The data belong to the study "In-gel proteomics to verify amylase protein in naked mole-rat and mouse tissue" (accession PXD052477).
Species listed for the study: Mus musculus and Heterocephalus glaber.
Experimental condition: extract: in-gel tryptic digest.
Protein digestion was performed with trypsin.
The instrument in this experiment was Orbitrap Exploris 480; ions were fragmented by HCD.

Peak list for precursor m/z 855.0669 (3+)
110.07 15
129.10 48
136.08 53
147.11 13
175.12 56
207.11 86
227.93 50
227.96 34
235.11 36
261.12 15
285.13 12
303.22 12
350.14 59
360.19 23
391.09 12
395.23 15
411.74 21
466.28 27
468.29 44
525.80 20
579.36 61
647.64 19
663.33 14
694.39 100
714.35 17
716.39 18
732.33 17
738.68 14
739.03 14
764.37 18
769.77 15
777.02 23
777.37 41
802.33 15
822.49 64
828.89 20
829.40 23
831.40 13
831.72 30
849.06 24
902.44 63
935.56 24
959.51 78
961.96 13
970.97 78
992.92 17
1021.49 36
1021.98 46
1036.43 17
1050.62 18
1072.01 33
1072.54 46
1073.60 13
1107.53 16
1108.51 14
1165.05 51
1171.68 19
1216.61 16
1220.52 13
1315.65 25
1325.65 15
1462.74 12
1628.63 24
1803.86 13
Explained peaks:
175.12 y1
303.22 y2
466.28 y3
579.36 y4
694.39 y5
822.49 y6
411.74 y6++
935.56 y7
468.29 y7++
525.80 y8++
1325.65 y10
663.33 y10++
764.37 y12++
828.89 y13++
1803.86 y14
902.44 y14++
970.97 y15++
1021.49 y16++
1072.01 y17++
1107.53 y18++
1165.05 y19++
235.11 b2
350.14 b3
1036.43 b9
1628.63 b14
992.92 b17++
961.96 y15-H2O++
1220.52 b11-H2O
207.11 a2
849.06 p-H2O+++
285.13 HF internal
391.09 C[Carbamidomethyl]DD internal
110.07 imm H
136.08 imm Y
829.40 y13++ iso1
Suggested sequence: AYDATTHFETTC[Carbamidomethyl]DDIKDIYKR
Match confidence: 99%
Precursor error: +3.6 ppm | Matched intensity: 62%